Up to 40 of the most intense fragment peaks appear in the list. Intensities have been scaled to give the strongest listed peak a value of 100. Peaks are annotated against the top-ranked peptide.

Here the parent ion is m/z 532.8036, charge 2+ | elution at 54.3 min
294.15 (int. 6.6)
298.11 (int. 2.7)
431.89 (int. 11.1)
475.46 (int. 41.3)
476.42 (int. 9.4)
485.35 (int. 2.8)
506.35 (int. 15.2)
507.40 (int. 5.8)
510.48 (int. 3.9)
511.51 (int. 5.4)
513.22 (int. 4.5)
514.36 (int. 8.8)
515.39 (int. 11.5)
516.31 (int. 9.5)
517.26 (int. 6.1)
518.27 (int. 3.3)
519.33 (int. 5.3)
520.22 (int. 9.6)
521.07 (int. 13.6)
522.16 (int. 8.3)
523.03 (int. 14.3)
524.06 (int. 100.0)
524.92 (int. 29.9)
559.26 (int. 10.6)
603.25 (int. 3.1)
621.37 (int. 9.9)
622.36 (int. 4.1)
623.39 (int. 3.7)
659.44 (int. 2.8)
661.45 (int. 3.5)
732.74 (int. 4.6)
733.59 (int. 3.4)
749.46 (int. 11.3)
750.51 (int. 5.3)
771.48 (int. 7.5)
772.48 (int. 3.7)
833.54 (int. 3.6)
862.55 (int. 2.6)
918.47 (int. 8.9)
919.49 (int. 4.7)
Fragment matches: {"y(2)": 294.15, "y(4)": 506.35, "y(5)": 621.37, "y(6)": 749.46, "y(7)": 862.55, "y(7)²⁺": 431.89, "y(8)²⁺": 475.46, "b(5)": 559.26, "b(7)": 771.48, "b(8)": 918.47, "b(3)-H2O": 298.11, "precursor-H2O²⁺": 524.06, "y(4) isotope": 507.40, "y(5) isotope": 622.36, "y(6) isotope": 750.51, "b(7) isotope": 772.48, "b(8) isotope": 919.49}
Assignment: DSLKDVLFK [high]
Mods: none
Error: +1.2 ppm
Share of listed intensity explained: 59%
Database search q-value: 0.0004
Observed mass: 1063.593 Da
Order not shown by the fragments: V6-L7

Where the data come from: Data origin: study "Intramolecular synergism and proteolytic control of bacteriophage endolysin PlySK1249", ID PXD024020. The study's record names Streptococcus agalactiae FSL S3-026 and Streptococcus dysgalactiae subsp. equisimilis SK1249. enzyme=trypsin. Low-resolution MS/MS; allow 0.5 m/z on fragment masses.